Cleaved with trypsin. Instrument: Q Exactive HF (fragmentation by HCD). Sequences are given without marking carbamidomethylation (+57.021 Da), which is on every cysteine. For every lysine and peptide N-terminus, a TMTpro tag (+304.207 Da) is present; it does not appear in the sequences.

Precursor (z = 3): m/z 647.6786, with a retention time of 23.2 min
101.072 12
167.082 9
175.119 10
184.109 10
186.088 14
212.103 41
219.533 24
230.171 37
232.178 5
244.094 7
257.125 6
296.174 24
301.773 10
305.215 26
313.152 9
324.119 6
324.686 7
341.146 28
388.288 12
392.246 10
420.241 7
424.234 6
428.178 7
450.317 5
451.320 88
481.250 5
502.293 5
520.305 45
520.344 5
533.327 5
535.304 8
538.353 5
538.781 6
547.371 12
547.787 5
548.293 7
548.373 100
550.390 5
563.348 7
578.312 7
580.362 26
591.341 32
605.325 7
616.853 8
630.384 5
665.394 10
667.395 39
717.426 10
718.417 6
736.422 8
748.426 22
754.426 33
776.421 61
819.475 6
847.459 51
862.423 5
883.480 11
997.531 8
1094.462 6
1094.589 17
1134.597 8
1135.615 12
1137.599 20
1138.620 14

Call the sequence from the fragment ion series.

The neutral mass of the precursor (m/z 647.6786, 3+) is 1940.014 Da.

Take water plus a proton (19.018) as the start and read the y series from the C-terminus:
y1 451.320: +432.302 = K(+304.21)
y2 580.362: +129.042 = E
y3 667.395: +87.033 = S
y4 754.426: +87.031 = S
From the last y ion up to MH+: 1186.60 = a gap, left open

b series, read from the N-terminus, beginning at a proton (1.007):
b1 392.246: +391.239 = S with the terminal +304.21
b2 520.305: +128.059 = Q
b3 591.341: +71.036 = A
b5 776.421: +185.080 = a gap that fits A + N, or G + Q (order open)
b6 847.459: +71.038 = A

Between the cleavages of b 847.459 and y 754.426, by the precursor mass: 340.14 = a gap, left open

The steps fix SQA{185.080}A{340.14}SSEK, where a mass stands for residues that they leave open.

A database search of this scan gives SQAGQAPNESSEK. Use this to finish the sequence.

GQ weighs 185.080, for the gap of 185.080.
PNE weighs 340.138, for the gap of 340.14.
The peptide's calculated mass is 1940.010 Da.

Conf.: 99%
Interpreted peaks: y1 (451.320), b5 (776.421), b6 (847.459), b2 (520.305), internal PN (212.103), y3 (667.395), y4 (754.426), b3 (591.341), internal PNE (341.146), y2 (580.362), whole tag (305.215), a5 (748.426), internal GQ (186.088), imm(Q) (101.072), b1 (392.246), internal PN-CO (184.109), y4-H2O (736.422), internal PNES (428.178), a3 (563.348), internal NE (244.094), y7-H2O++ (538.781), internal QAG (257.125), b2-H2O (502.293), y7++ (547.787)